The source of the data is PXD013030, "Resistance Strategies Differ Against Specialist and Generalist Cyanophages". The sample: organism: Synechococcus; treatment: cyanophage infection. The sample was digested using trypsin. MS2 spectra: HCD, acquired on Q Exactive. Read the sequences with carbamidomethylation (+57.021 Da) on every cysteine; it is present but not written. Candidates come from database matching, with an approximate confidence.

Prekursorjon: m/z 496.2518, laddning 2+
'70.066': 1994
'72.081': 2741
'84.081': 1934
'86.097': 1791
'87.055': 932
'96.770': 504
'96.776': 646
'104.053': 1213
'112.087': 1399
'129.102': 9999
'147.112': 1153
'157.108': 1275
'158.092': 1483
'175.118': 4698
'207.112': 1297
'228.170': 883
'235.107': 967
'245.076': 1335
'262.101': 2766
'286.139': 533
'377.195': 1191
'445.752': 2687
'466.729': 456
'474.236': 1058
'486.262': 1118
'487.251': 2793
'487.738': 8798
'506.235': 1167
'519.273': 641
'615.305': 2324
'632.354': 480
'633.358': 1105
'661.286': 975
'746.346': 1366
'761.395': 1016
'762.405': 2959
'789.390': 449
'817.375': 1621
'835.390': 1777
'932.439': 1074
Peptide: RTVEEMAR
Conf.: almost certain
Modifications: none; Theoretical neutral mass: 990.4917 Da; Explained intensity: 47%; Cleavages seen: 5 of 7
Labelled peaks:
72.081	V immonium
104.053	M immonium
112.087	R-NH3 immonium
157.108	y1-H2O
158.092	y1-NH3
175.118	y1
377.195	y3
486.262	b4
487.251	prec-H2O(2+)
487.738	prec-NH3(2+)
506.235	y4
615.305	b5
746.346	b6
789.390	a7
817.375	b7
835.390	y7